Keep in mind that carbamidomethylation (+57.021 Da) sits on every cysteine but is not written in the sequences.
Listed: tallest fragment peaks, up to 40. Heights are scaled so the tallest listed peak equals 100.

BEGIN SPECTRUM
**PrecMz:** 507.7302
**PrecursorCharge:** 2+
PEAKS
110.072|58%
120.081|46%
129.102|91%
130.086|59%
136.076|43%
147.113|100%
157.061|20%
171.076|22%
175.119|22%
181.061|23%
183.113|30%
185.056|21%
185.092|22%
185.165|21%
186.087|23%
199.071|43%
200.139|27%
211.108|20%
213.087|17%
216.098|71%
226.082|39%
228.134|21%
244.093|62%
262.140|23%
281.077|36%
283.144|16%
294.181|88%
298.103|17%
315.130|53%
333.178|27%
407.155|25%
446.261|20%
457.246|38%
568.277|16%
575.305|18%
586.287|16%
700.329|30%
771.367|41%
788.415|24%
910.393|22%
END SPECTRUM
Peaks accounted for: {"imm(F)": 120.08, "y1-H2O": 129.10, "y1-NH3": 130.09, "imm(Y)": 136.08, "y1": 147.11, "internal-AN": 186.09, "a2": 216.10, "b2-H2O": 226.08, "b2": 244.09, "y2": 294.18, "b3-NH3": 298.10, "b3": 315.13, "internal-NEY": 407.16, "y3": 457.25, "y4-H2O": 568.28, "y4": 586.29, "y5": 700.33, "y6": 771.37}
Rank 1: NEANEYFK - 99%
Chemical formula: C45H63N11O16
Monoisotopic mass: 1013.4454 Da
Share of listed intensity explained: 61%
Backbone bonds with an ion: 6 of 7
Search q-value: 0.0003
Residues whose order the peaks leave open: N1-E2

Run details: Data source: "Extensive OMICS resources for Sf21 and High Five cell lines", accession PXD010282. The study's record names Spodoptera frugiperda and Trichoplusia ni. Proteins were proteolysed with trypsin. Fragments with a clear isotope pattern were recalculated as singly charged ions.